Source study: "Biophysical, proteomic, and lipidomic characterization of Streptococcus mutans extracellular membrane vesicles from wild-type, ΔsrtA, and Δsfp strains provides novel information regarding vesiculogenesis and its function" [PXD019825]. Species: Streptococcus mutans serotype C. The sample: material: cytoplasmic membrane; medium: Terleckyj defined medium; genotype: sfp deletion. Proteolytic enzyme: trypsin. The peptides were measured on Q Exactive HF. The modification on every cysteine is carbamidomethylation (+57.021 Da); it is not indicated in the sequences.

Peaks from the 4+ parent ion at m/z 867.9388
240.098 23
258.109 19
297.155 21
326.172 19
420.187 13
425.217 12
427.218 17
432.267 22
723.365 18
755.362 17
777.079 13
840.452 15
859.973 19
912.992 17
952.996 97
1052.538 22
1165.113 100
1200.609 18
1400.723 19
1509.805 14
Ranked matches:
1. EQPTVEAAATAAPQAQPQTVEQVTHPAAVDTRR, fairly high
PTMs: none
Precursor error: -3.8 ppm
Matched intensity: 77%
Backbone bonds with an ion: 8 of 32
Protein match: Translation initiation factor IF-2 (infB, Q8DVP9)
Residues: 228-260
Stretches of unproven order: E1-Q2, P3-A7, A8-A11, P13-Q14, A15-Q16, P17-Q18, T19-D30, T31-R33
Interpreted peaks:
b2-H2O 240.098
b2 258.109
int(APQ) 297.155
int(PQAQ) 425.217
int(PTVE) 427.218
y3 432.267
b7 755.362
y21³⁺ 777.079
y15²⁺ 840.452
y17²⁺ 952.996
y19²⁺ 1052.538
y21²⁺ 1165.113
y22²⁺ 1200.609